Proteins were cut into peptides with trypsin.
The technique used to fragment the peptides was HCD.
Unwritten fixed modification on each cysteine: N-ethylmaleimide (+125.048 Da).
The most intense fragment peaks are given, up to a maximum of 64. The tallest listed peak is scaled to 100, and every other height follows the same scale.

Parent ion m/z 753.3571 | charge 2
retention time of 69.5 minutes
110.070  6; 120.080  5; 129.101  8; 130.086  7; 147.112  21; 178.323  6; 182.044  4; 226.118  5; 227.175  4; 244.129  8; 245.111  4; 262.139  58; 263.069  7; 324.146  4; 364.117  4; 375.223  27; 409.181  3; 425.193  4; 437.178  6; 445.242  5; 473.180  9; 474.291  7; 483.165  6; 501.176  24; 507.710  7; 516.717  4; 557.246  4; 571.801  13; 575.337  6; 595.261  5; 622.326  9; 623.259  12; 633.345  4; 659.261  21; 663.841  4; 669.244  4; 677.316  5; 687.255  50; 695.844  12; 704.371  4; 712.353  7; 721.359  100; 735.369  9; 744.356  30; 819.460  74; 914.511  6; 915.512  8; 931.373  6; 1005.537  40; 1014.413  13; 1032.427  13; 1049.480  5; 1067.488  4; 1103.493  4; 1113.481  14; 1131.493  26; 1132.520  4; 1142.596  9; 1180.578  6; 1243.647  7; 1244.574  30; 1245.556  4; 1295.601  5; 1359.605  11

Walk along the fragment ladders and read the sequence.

Precursor m/z 753.3571 at 2+ works out to 1504.700 Da neutral mass.

From a start of water plus a proton (19.018), the y ions read from the C-terminal end:
y1 147.112: +128.094 = K
y2 262.139: +115.027 = D
y3 375.223: +113.084 = L/I
y4 474.291: +99.068 = V
y5 575.337: +101.046 = T
y7 819.460: +244.123 = a gap that may be F + P, or L/I + M (this step gives no order)
y8 1005.537: +186.077 = W
y9 1142.596: +137.059 = H
y10 1243.647: +101.051 = T
The whole peptide (MH+) lies 262.06 above the last y ion, matching a gap that may be D + M(+15.99) (this step gives no order)

The b series is read from the N-terminus and starts from a proton (1.007):
b2 263.069: +262.062 = a gap that may be D + M(+15.99), or M + M (this step gives no order)
b3 364.117: +101.048 = T
b4 501.176: +137.059 = H
b5 687.255: +186.079 = W
b7 931.373: +244.118 = a gap that may be F + P, or L/I + M (this step gives no order)
b8 1032.427: +101.054 = T
b9 1131.493: +99.066 = V
b10 1244.574: +113.081 = L/I
b11 1359.605: +115.031 = D
Beyond the last b ion, up to the whole peptide (MH+, less water): 128.09 = K

Result: [262.062]THW[244.118]TVLDK, incomplete where a mass is shown. L stands for leucine or isoleucine, which have the same mass.

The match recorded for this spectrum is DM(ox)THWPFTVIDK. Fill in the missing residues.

262.062 Da is DM(ox), whose residues add up to 262.062.
244.118 Da is PF, whose residues add up to 244.121.
The peptide's calculated mass is 1504.702 Da.

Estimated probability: 99%
Peak identities: 147.112 is y1, 262.139 is y2, 375.223 is y3, 474.291 is y4, 575.337 is y5, 819.460 is y7, 1005.537 is y8, 1142.596 is y9, 571.801 is y9(2+), 1243.647 is y10, 622.326 is y10(2+), 695.844 is y11(2+), 263.069 is b2, 364.117 is b3, 501.176 is b4, 687.255 is b5, 931.373 is b7, 1032.427 is b8, 516.717 is b8(2+), 1131.493 is b9, 1244.574 is b10, 1359.605 is b11, 129.101 is y1-18, 130.086 is y1-17, 244.129 is y2-18, 245.111 is y2-17, 663.841 is y11-64(2+), 437.178 is b4-64, 483.165 is b4-18, 623.259 is b5-64, 669.244 is b5-18, 1014.413 is b8-18, 507.710 is b8-18(2+), 1067.488 is b9-64, 1113.481 is b9-18, 557.246 is b9-18(2+), 1180.578 is b10-64, 1295.601 is b11-64, 473.180 is a4, 659.261 is a5, 1103.493 is a9, 721.359 is precursor-64(2+), 744.356 is precursor-18(2+), 324.146 is internal HW, 425.193 is internal THW, 445.242 is internal PFTV, 110.070 is H immonium, 120.080 is F immonium